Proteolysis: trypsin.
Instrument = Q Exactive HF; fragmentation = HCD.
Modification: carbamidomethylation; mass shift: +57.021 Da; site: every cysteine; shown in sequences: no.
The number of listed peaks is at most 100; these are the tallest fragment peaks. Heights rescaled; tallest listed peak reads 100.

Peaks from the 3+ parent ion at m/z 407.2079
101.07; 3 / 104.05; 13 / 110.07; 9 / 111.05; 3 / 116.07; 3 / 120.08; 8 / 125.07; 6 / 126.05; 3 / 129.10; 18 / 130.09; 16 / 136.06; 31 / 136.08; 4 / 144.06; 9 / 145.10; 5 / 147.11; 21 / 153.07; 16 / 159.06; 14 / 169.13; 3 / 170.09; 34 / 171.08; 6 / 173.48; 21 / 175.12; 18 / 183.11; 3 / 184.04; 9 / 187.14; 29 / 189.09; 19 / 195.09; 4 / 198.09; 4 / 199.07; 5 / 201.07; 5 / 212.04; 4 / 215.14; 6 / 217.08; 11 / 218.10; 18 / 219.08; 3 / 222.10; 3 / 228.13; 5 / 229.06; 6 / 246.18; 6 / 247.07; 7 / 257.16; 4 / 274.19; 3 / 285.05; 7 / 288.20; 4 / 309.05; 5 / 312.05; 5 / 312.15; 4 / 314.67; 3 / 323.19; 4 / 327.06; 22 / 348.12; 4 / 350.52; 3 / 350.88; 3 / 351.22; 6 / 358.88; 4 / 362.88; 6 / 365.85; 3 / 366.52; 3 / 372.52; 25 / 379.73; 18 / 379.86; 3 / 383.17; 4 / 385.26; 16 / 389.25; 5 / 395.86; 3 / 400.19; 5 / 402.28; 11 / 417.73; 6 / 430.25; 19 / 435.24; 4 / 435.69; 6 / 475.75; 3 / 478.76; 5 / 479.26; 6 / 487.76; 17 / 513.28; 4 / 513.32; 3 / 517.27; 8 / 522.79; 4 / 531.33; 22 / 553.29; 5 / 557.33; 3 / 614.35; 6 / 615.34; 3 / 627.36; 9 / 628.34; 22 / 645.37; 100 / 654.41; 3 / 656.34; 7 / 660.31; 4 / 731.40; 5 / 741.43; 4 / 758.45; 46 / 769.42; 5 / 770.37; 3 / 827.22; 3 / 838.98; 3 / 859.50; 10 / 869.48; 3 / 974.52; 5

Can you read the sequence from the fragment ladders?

The 3+ precursor at m/z 407.2079 corresponds to a neutral mass of 1218.602 Da.

The y ions, taken from the C-terminus, build up from water plus a proton (19.018):
y1 147.11: +128.09 = K
y2 246.18: +99.07 = V
y3 402.28: +156.10 = R
y4 531.33: +129.05 = E
y5 645.37: +114.04 = N
y6 758.45: +113.08 = L/I
y7 859.50: +101.05 = T
y8 974.52: +115.02 = D
Subtract the last y ion from the whole peptide (MH+): 245.09 = perhaps M + N (order unknown)

Sequence with mass gaps: [245.09 Da]DTLNERVK. L is written for L/I.

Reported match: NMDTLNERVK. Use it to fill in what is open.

The gap of 245.09 is NM, calculated 245.083.
Total: 1218.603 Da calculated, 1218.602 Da from the precursor.

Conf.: 0.99
Peak identities: y1 +K = 147.11 | y2 +V = 246.18 | y3 +R = 402.28 | y4 +E = 531.33 | y5 +N = 645.37 | y5^2 = 323.19 | y6 +L = 758.45 | y6^2 = 379.73 | y7 +T = 859.50 | y7^2 = 430.25 | y8 +D = 974.52 | y8^2 = 487.76 | y9^2 +M = 553.29 | y1-H2O = 129.10 | y1-NH3 = 130.09 | y3-NH3 = 385.26 | y4-H2O = 513.32 | y4-H2O^2 = 257.16 | y5-H2O = 627.36 | y5-NH3 = 628.34 | y5-NH3^2 = 314.67 | y6-NH3 = 741.43 | y8-H2O^2 = 478.76 | y8-NH3^2 = 479.26 | b2-NH3 = 229.06 | a2 = 218.10 | TL-CO internal = 187.14 | DT-CO internal = 189.09 | DT-H2O internal = 199.07 | TL internal = 215.14 | DT internal = 217.08 | MD-CO internal = 219.08 | LN internal = 228.13 | MD internal = 247.07 | MDT internal = 348.12 | NER internal = 400.19 | LNER internal = 513.28 | imm M = 104.05